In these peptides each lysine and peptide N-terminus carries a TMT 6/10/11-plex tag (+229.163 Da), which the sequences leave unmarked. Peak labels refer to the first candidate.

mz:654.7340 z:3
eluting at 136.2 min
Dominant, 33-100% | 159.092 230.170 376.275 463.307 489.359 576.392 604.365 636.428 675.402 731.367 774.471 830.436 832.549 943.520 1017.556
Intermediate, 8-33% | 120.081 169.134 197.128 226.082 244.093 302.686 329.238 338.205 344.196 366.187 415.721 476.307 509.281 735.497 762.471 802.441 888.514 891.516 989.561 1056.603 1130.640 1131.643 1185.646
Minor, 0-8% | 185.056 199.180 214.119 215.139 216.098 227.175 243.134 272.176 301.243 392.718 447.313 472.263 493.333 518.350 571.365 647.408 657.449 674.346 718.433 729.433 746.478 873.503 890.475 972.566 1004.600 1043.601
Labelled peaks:
  376.28 y1
  489.36 y2
  636.43 y3
  735.50 y4
  832.55 y5
  329.24 b1
  476.31 b2
  604.37 b3
  675.40 b4
  774.47 b5
  888.51 b6
  1017.56 b7
  1130.64 b8
  301.24 a1
  647.41 a4
  746.48 a5
  989.56 a7
  169.13 int PV-CO
  197.13 int PV
  214.12 int VN
  215.14 int EL-CO
  216.10 int NE-CO
  226.08 int NE-H2O
  243.13 int EL
  244.09 int NE
  344.20 int PVF
  120.08 Imm-F
  230.17 cleaved tag
  1131.64 b8 isotope
Best hit: VFQAVNELPVFLK [firm, 99%]
Monoisotopic mass: 1961.1756 Da; Error: +2.3 ppm; Bonds covered: 12 of 12; Protein's organism: Drosophila melanogaster; Stretches of unproven order: none

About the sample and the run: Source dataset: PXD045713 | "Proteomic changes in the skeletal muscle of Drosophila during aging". This one is from Drosophila melanogaster. Recorded for this sample: run type: fraction series; strain: w1118; material: thorax (skeletal muscle), male; mixed conditions: age 1 week and 8 weeks; fraction: 13. Digestion enzyme: trypsin. Instrument = Orbitrap Fusion; fragmentation = HCD.